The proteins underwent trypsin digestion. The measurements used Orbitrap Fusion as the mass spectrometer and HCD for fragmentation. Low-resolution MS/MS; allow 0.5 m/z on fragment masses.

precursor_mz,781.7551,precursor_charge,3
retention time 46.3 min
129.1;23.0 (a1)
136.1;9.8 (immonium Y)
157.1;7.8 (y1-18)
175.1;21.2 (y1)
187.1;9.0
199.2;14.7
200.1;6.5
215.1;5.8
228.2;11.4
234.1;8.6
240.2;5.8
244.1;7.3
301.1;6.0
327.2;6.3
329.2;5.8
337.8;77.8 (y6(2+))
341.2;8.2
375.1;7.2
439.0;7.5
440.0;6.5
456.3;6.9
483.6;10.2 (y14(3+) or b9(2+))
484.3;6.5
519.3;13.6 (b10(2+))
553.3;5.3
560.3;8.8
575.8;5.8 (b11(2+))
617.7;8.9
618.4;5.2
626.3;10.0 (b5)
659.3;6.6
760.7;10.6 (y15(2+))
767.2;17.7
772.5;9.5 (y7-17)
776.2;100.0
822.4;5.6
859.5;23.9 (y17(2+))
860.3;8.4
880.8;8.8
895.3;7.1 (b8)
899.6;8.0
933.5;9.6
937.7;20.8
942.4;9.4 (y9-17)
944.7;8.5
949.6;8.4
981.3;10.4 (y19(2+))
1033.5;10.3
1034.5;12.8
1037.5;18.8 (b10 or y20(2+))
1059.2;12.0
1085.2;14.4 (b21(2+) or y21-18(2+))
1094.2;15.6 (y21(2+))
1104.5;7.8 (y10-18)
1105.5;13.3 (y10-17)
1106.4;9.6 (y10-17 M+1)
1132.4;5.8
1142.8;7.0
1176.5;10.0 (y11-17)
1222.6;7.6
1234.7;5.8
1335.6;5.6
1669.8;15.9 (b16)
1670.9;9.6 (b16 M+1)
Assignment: RIINEPTAAALAYGLDK[Acetyl]GTGNR
Certainty: 40%
Neutral mass: 2342.243 Da